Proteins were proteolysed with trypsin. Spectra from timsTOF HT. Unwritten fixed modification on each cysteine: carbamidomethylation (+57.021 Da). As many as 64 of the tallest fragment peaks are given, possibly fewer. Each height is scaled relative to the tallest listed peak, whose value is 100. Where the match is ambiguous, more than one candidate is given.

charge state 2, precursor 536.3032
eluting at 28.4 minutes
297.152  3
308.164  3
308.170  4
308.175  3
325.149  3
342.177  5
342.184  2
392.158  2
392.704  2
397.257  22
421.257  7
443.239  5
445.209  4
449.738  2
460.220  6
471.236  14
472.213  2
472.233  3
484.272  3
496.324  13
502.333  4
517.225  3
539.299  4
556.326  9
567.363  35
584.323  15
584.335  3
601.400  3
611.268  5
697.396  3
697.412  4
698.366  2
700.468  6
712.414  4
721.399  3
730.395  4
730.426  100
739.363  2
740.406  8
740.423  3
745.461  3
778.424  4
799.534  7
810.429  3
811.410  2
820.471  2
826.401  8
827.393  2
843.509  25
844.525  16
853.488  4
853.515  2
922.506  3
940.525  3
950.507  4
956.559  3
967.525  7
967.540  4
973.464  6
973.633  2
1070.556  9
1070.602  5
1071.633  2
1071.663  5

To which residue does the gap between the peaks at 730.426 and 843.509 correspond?
The gap equals 113.083 and corresponds to leucine or isoleucine (L/I), which has a residue mass of 113.084.

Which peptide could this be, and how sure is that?
1. NNIYAVHLK (very strong)

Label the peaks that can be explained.
397.257 y3; 496.324 y4; 567.363 y5; 730.426 y6; 843.509 y7; 342.177 b3; 940.525 y8-NH3; 325.149 b3-NH3; 308.170 internal AVH; 421.257 internal AVHL; 471.236 internal YAVH

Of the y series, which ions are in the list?
y3, y4, y5, y6 and y7.

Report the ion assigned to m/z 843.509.
The ion at m/z 843.509 is y7, corresponding to the last 7 residues (IYAVHLK), charge 1+.